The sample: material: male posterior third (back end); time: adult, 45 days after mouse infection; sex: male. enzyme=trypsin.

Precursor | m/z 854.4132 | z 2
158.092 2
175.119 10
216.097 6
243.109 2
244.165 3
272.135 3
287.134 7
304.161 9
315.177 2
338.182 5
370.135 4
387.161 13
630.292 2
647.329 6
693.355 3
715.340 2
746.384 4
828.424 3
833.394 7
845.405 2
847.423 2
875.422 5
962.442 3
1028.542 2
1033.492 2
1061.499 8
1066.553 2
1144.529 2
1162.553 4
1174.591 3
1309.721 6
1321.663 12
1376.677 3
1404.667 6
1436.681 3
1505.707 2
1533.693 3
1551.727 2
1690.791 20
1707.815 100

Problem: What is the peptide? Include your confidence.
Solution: RDDFLVEGETLEER
Assignment confidence: 99%

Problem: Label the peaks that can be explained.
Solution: 1707.815 p | 387.161 b3 | 1321.663 y11 | 175.119 y1 | 304.161 y2 | 1061.499 b9 | 833.394 y7 | 287.134 y2-NH3 | 1404.667 b12 | 647.329 y5 | 875.422 b7 | 746.384 b6 | 370.135 b3-NH3 | 1162.553 b10 | 962.442 y8 | 1174.591 y10 | 272.135 b2 | 1533.693 b13 | 1436.681 y12 | 1144.529 b10-H2O | 1551.727 y13 | 158.092 y1-NH3 | 1505.707 a13 | 630.292 b5-NH3 | 845.405 p-H2O++ | 1033.492 a9

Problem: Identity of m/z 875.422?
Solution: m/z 875.422: b7, the first 7 residues (RDDFLVE), charge 1+.

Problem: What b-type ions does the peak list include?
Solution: b2, b3, b6, b7, b9, b10, b12 and b13.